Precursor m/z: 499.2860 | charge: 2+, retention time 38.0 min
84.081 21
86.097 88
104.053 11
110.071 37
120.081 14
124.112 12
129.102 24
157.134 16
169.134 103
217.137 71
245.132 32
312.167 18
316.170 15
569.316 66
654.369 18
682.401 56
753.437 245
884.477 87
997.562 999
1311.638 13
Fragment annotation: [(312.167, "y3+ +HGV"), (569.316, "y5+ +TR"), (682.401, "y6+ +I"), (753.437, "y7+ +A"), (884.477, "y8+ +M"), (245.132, "b2+ +LM"), (316.170, "b3+ +A"), (217.137, "a2+"), (997.562, "parent+"), (86.097, "imm L/I"), (104.053, "imm M"), (110.071, "imm H")]
Top candidate: LMAITRHGV
Certainty: 99%
Could also be: none found
Modified residues: none
Elemental formula: C43H76N14O11S
Calculated monoisotopic mass: 996.5539 Da
Error: +3.6 ppm
Source protein: DNA-directed RNA polymerase II subunit RPB1 (POLR2A, P24928)
Taxon: Homo sapiens
Precursor neutral mass: 996.557 Da

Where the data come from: Sample source (organism): Homo sapiens. Sample conditions: run type: fraction series; strain: SK-N-MC expressing HLA-A*02:01; material: cells; health: Ewing sarcoma; treatment: untreated; extract: HLA class I peptides (bb7.2 immunoprecipitation); fraction: 7. No digest: the peptides were measured without adding a protease. Spectrometer: Orbitrap Fusion.